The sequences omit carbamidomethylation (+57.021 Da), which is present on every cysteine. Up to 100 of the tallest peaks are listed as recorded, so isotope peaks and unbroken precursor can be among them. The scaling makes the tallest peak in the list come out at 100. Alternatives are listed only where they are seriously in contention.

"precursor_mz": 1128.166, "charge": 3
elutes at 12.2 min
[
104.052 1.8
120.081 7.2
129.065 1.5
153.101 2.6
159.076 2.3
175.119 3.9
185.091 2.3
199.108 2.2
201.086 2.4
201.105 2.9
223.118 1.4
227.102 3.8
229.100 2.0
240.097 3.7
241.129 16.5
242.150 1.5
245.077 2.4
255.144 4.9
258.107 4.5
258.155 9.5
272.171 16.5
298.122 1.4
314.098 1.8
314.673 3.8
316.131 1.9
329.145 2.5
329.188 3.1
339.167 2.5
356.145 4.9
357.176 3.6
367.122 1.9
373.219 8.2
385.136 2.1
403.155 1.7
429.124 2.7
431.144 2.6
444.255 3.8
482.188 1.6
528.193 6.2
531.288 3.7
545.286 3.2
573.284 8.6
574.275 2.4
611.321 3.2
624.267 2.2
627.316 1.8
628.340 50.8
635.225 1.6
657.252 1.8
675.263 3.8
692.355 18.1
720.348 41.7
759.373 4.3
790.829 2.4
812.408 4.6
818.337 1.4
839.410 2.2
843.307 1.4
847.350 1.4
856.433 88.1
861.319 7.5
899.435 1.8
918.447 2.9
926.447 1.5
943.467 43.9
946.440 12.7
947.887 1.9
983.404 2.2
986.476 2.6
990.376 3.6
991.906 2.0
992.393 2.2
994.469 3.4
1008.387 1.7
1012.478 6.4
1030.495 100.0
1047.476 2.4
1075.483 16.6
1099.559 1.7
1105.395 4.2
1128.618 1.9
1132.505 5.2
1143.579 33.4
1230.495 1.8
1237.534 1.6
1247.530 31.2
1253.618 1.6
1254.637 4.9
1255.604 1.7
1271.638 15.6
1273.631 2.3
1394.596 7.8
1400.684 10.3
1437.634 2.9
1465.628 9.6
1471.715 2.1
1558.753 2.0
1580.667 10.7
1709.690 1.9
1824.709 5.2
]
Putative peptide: TRPSMFPEEGDFADEDSAEQLSSPMPSATPR
Confidence: high
Elemental formula: C142H216N38O54S2
Theoretical neutral mass: 3381.4766 Da
Intensity explained: 88%
Neutral mass: 3381.476 Da
Order taken from the database: T1-R2, P3-M5, P7-E8
Peak assignments:
m/z 175.12: y1
m/z 272.17: y2
m/z 373.22: y3
m/z 444.26: y4
m/z 531.29: y5
m/z 628.34: y6
m/z 314.67: y6²⁺
m/z 759.37: y7
m/z 856.43: y8
m/z 943.47: y9
m/z 1030.50: y10
m/z 1143.58: y11
m/z 1271.64: y12
m/z 1400.68: y13
m/z 1471.72: y14
m/z 1558.75: y15
m/z 258.16: b2
m/z 573.28: b5
m/z 720.35: b6
m/z 946.44: b8
m/z 1075.48: b9
m/z 1132.51: b10
m/z 1247.53: b11
m/z 624.27: b11²⁺
m/z 1394.60: b12
m/z 1465.63: b13
m/z 1580.67: b14
m/z 790.83: b14²⁺
m/z 1709.69: b15
m/z 991.91: b18²⁺
m/z 255.14: y2-NH3
m/z 611.32: y6-NH3
m/z 839.41: y8-NH3
m/z 926.45: y9-NH3
m/z 1012.48: y10-H2O
m/z 1253.62: y12-H2O
m/z 627.32: y12-H2O²⁺
m/z 241.13: b2-NH3
m/z 1230.50: b11-NH3
m/z 545.29: a5
m/z 692.36: a6
m/z 918.45: a8
m/z 1437.63: a13
m/z 159.08: internal SA
m/z 185.09: internal PS
m/z 199.11: internal TP
m/z 201.09: internal AE
m/z 201.11: internal PM-CO
m/z 227.10: internal PE
m/z 229.10: internal PM
m/z 240.10: internal EQ-H2O
m/z 242.15: internal QL
m/z 245.08: internal DE
m/z 258.11: internal EQ
m/z 298.12: internal PSM-H2O
m/z 316.13: internal PSM
m/z 329.15: internal AEQ
m/z 356.15: internal PEE
m/z 357.18: internal PSAT
m/z 528.19: internal PEEGD
m/z 675.26: internal PEEGDF
m/z 104.05: immonium M
m/z 120.08: immonium F

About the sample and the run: The sample: material: cells. The proteins were cleaved with trypsin. Measured on Orbitrap Fusion Lumos.